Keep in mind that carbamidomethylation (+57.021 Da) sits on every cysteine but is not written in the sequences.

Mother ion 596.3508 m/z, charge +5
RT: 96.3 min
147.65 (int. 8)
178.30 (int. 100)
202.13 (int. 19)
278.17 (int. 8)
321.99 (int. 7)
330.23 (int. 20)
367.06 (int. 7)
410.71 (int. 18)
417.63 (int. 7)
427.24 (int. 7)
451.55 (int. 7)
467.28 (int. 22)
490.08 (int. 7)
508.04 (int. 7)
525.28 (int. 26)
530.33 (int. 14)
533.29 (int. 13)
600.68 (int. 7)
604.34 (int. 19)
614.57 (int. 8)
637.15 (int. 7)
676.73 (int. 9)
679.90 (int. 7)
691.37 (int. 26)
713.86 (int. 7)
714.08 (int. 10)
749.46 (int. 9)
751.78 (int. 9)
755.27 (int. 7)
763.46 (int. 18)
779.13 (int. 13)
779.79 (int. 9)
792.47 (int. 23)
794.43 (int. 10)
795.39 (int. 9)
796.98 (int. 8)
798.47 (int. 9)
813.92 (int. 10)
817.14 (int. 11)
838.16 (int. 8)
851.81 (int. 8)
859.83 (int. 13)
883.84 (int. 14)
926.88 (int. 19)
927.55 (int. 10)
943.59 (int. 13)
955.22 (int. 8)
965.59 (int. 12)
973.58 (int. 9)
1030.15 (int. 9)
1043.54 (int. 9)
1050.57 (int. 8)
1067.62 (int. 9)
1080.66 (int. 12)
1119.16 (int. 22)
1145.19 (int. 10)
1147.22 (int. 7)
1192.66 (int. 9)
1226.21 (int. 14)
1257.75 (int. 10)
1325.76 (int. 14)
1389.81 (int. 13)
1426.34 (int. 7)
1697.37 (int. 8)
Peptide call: VTIAQGGVLPNIQAVLLPKKTESHHKAK 90%
Monoisotopic mass: 2976.7237 Da
Mass error: -2.0 ppm
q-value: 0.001
Order taken from the database: V1-A4, V8-N11, I12-K19, K20-T21, A27-K28
Fragment assignments: z2 at 202.13; z3 at 330.23; z4 at 467.28; z5 at 604.34; z6 at 691.37; z7++ at 410.71; z9++ at 525.28; z21+++ at 779.13; z23+++ at 817.14; z24+++ at 859.83; c5 at 530.33; c11 at 1067.62; c19++ at 965.59; c22+++ at 763.46; c23+++ at 792.47; c24+++ at 838.16; c25+++ at 883.84; z9+H at 1050.57

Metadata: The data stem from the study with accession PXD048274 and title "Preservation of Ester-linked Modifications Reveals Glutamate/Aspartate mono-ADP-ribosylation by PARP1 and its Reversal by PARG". The sample originates from Homo sapiens. Experimental condition: strain: U2OS; material: cells; genotype: HPF1 knockout; treatment: hydrogen peroxide; dose: 2 mM; time: 10 min; extract: whole cell lysate, mono-ADP-ribose peptide enrichment. Enzyme: trypsin. The peptide ions were fragmented by ETD; the mass spectrometer was Orbitrap Fusion Lumos.